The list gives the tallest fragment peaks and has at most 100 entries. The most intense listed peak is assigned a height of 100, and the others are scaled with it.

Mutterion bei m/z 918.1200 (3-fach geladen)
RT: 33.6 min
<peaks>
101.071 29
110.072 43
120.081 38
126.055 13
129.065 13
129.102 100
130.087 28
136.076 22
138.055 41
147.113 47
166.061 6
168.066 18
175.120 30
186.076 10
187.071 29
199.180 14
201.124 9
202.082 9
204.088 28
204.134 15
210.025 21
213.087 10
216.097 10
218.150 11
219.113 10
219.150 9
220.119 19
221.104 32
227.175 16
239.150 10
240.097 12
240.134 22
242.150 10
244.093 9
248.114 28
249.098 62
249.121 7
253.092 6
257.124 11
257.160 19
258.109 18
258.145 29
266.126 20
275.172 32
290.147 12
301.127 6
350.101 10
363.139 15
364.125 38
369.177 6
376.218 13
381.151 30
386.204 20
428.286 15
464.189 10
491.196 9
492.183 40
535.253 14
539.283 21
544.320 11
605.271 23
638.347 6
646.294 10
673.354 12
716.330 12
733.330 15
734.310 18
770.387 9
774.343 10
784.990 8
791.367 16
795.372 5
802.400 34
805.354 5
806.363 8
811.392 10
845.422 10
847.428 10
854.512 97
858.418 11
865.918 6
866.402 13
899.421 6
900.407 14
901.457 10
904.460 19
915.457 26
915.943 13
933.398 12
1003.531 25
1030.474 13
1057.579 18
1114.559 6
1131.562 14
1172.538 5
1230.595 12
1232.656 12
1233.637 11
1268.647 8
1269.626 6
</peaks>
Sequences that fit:
1) QHDQLEAQ[Deamidated]KLEYHQVIQQMEQK: tentative, 50%
2) QHDQLEAQKLEYHQVIQQMEQK with an M+1 precursor: tentative, 40%
3) QHDQLEAQKLEYHQ[Deamidated]VIQQMEQK: speculative, 10%
Protein match: Nucleobindin-2 (NUCB2, P80303); Protein positions: 378-399; Organism: Homo sapiens
Peak annotations (top candidate): 101.071: a1 | 110.072: immonium H | 129.102: y1-H2O | 130.087: y1-NH3 | 136.076: immonium Y | 147.113: y1 | 216.097: int(DQ-CO) | 240.097: int(EQ-H2O) | 242.150: int(QL) | 244.093: int(DQ) | 248.114: b2-H2O | 249.098: b2-NH3 | 253.092: int(HD) | 257.124: int(QQ) | 257.160: y2-H2O | 258.109: int(EQ) | 258.145: y2-NH3 | 266.126: b2 | 275.172: y2 | 363.139: b3-H2O | 364.125: b3-NH3 | 381.151: b3 | 386.204: y3-H2O | 491.196: b4-H2O | 492.183: b4-NH3 | 535.253: y4 | 605.271: b5-NH3 | 646.294: y5-NH3 | 733.330: b6-H2O | 734.310: b6-NH3 | 774.343: y6-NH3 | 791.367: y6 | 805.354: b7-NH3 | 811.392: b13^2 | 866.402: b14-H2O^2 | 901.457: y14^2 | 904.460: y7 | 915.943: b15-H2O^2 | 933.398: b8-H2O | 1003.531: y8 | 1114.559: y9-NH3 | 1131.562: y9 | 1230.595: b20-H2O^2 | 1268.647: y10

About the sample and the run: Origin (species): Homo sapiens. Conditions of this sample: material: ejaculated spermatozoa. The peptides result from digestion with trypsin. Fragmentation technique: HCD.